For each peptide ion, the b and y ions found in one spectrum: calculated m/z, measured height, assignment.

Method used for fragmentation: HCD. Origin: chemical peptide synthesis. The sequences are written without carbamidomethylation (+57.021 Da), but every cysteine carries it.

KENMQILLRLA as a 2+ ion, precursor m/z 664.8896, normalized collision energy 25
203.14 14 y2+
258.14 17 b2+
359.24 52 y3+
372.19 11 b3+
472.32 40 y4+
503.23 16 b4+
563.82 83 b9++
585.41 57 y5+
620.37 100 b10++
631.29 20 b5+
698.49 50 y6+
744.37 22 b6+
826.55 52 y7+
857.45 19 b7+
957.59 22 y8+
970.54 22 b8+
1071.63 73 y9+
1200.68 62 y10+

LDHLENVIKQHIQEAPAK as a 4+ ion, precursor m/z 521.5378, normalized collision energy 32
147.11 100 y1+
218.15 33 y2+
229.12 21 b2+
240.13 9 b4++
315.20 92 y3+
366.18 63 b3+
378.72 12 y7++
386.24 36 y4+
443.24 10 b11+++
479.26 22 b4+
515.28 49 y5+
535.63 10 y14+++
566.64 34 b14+++
573.32 11 y15+++
575.32 99 y10++
590.32 36 b15+++
608.30 30 b5+
619.01 57 y16+++
631.86 87 y11++
643.34 73 y6+
646.35 16 b17+++
657.35 55 y17+++
664.36 56 b11++
722.35 80 b6+
756.43 27 y7+
802.94 11 y14++
821.42 77 b7+
849.45 11 b14++
859.48 27 y15++
884.97 29 b15++
893.48 29 y8+
934.50 8 b8+

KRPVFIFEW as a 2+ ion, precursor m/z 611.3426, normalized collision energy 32
205.10 94 y1+
444.78 12 b7++
509.30 30 b8++
628.39 34 b5+
741.48 86 b6+
888.55 72 b7+
1017.59 100 b8+

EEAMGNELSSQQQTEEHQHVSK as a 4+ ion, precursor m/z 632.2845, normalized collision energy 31
147.11 4 y1+
234.14 9 y2+
259.09 6 b2+
330.13 6 b3+
333.21 5 y3+
461.17 2 b4+
470.27 6 y4+
497.24 3 y8++
522.58 3 y13+++
547.76 8 y9++
551.59 3 y14+++
598.33 5 y5+
611.79 5 y10++
675.82 9 y11++
735.39 5 y6+
739.85 10 y12++
761.28 24 b7+
783.37 35 y13++
826.88 100 y14++
864.43 3 y7+
883.43 18 y15++
947.95 3 y16++
993.47 3 y8+
1033.48 4 y18++
1094.52 5 y9+

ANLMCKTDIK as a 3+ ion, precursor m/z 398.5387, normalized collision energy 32
147.11 75 y1+
186.09 38 b2+
260.20 100 y2+
299.17 5 b3+
302.69 1 y5++
375.22 7 y3+
382.70 13 y6++
430.21 1 b4+
448.22 14 y7++
476.27 22 y4+
504.76 6 y8++
524.25 1 b9++
561.79 3 y9++
604.37 18 y5+
764.40 33 y6+
895.44 19 y7+

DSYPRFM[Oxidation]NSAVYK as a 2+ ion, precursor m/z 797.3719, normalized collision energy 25
147.11 43 y1+
310.18 94 y2+
409.24 16 y3+
557.73 10 b9++
567.31 5 y5+
593.25 12 b10++
614.81 12 y10++
642.79 8 b11++
739.86 100 y12++
1185.50 25 b10+
1284.57 45 b11+
1447.63 11 b12+